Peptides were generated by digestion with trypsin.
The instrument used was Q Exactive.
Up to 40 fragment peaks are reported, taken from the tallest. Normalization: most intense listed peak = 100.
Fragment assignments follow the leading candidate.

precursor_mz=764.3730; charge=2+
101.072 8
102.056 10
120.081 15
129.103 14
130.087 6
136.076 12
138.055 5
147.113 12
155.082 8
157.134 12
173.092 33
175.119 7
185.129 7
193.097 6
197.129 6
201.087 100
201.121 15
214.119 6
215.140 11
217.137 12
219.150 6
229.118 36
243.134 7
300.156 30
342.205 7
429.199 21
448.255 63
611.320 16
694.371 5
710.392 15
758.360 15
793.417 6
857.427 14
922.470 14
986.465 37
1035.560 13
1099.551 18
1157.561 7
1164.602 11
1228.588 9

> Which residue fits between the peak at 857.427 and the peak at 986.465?
The peaks are 129.038 apart, matching glutamate (E) with residue mass 129.043.

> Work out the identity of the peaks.
m/z 147.113: y1
m/z 448.255: y4
m/z 611.320: y5
m/z 758.360: y6
m/z 857.427: y7
m/z 986.465: y8
m/z 1099.551: y9
m/z 1228.588: y10
m/z 201.087: b2
m/z 300.156: b3
m/z 429.199: b4
m/z 129.103: y1-H2O
m/z 130.087: y1-NH3
m/z 922.470: y8-CH4SO
m/z 1164.602: y10-CH4SO
m/z 173.092: a2
m/z 155.082: int PG
m/z 215.140: int EI-CO
m/z 229.118: int EV
m/z 243.134: int EI
m/z 342.205: int VEI
m/z 102.056: E immonium
m/z 120.081: F immonium
m/z 136.076: Y immonium

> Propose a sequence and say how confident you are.
#1 AEVEIEVM(ox)YPGFK, 99%

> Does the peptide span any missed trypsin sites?
None present.

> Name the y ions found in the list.
y1, y4, y5, y6, y7, y8, y9 and y10.

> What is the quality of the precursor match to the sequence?
Error in ppm: -0.8 (calculated m/z 764.3736).

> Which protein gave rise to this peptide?
Uncharacterized protein YqjE (yqjE, P54542), residues 278 to 290.